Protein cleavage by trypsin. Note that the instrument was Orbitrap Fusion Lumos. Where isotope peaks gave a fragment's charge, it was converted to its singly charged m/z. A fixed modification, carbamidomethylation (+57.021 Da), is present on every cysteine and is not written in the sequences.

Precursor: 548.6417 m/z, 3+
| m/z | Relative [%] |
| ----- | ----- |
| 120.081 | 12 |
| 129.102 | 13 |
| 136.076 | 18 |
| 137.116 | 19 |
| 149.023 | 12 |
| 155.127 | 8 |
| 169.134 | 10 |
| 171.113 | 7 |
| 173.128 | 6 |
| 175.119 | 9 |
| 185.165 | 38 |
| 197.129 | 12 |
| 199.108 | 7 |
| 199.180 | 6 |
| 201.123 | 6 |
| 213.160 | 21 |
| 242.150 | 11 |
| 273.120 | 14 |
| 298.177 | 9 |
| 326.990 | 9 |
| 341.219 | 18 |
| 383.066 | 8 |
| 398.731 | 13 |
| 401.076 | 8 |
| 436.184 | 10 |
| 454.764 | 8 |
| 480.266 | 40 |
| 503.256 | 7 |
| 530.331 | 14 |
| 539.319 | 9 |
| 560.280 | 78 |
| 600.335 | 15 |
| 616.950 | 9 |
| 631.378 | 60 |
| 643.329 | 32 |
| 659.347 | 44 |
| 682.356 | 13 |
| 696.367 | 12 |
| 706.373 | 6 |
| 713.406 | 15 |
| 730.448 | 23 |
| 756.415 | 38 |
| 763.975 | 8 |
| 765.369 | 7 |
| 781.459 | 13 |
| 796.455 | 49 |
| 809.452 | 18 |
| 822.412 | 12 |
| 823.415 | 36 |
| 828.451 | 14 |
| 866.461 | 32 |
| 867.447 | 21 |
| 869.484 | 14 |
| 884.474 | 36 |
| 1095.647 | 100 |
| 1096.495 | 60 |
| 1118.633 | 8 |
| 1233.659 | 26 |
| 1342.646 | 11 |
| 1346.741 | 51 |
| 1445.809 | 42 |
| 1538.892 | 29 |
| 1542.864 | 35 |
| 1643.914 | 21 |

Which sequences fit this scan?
{"TPVIDADK(+8)PVSSQLR(+10)": "confident"}

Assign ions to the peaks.
1346.741 y_12 | 796.455 y_7 | 1445.809 y_13 | 1542.864 y_14 | 1233.659 y_11 | 1643.914 precursor | 600.335 y_5 | 398.731 y_7++ | 298.177 b_3 | 1118.633 y_10 | 171.113 a_2 | 199.108 b_2

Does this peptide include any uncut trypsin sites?
No missed sites.

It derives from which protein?
Cytoplasmic dynein 1 heavy chain 1 (DYNC1H1, Q14204), residues 122 to 136.

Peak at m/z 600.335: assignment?
Ion y_5 is the peak at m/z 600.335: the last 5 residues (SSQLR), charge 1+.